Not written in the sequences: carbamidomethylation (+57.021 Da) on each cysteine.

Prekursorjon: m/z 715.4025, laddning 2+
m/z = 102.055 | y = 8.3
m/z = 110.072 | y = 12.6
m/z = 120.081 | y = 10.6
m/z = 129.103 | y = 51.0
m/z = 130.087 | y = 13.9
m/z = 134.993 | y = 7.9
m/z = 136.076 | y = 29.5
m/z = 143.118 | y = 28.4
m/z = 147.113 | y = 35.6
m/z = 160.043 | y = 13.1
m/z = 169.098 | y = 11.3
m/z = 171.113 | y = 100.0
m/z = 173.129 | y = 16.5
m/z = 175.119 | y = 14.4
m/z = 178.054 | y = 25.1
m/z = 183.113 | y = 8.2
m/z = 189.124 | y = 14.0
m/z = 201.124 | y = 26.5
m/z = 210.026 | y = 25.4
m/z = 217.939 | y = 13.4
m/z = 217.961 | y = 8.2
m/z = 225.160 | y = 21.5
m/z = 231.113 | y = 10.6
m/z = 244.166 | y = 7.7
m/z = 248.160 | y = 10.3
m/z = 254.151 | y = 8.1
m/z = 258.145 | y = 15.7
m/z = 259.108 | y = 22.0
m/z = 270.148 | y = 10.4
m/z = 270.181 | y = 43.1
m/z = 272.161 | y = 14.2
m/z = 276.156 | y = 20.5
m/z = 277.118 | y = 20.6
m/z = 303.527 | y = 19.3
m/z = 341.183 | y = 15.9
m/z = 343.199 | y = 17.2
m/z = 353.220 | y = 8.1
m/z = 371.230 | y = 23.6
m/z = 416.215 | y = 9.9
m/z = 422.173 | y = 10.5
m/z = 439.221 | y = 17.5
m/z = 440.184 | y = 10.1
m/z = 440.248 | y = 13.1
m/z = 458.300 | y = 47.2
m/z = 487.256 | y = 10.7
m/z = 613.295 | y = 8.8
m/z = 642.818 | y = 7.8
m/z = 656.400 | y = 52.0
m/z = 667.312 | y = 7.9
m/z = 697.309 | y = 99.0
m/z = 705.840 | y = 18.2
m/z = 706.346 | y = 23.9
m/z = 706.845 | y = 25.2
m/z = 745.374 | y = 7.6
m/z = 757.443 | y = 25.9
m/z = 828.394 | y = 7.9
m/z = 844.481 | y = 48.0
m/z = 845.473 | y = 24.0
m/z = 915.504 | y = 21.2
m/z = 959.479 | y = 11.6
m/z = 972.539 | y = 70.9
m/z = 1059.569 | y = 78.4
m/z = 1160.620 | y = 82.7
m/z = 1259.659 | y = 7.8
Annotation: y1 (147.113); y2 (248.160); y4 (458.300); y6 (656.400); y7 (757.443); y8 (844.481); y10 (972.539); y11 (1059.569); y12 (1160.620); b2 (171.113); b3 (270.181); b4 (371.230); y1-H2O (129.103); y1-NH3 (130.087); b4-H2O (353.220); b5-H2O (440.248); a2 (143.118); internal VT-CO (173.129); internal VT-H2O (183.113); internal VT (201.124); internal AVT-H2O (254.151); internal AVT (272.161)
Rank 1: VAVTSGASTPTPLTK (prob. 99%)
Modifications: none; Chemical formula: C62H108N16O22; Mass error: +5.6 ppm; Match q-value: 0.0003; From protein: 4-hydroxy-3-methylbut-2-enyl diphosphate reductase (ispH, A0ABT6TCY5); Location: 264-278; Precursor neutral mass: 1428.790 Da

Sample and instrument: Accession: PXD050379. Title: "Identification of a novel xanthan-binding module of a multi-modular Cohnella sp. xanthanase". In terms of species, the sample is from Cohnella sp. Sample details: strain: 56 VKM B-36720; genome: JAZDQE000000000; material: culture supernatant (secretome); extract: in-gel tryptic digest. Proteins were proteolysed with trypsin. The mass spectrometer used was Q Exactive HF, with HCD as the fragmentation method.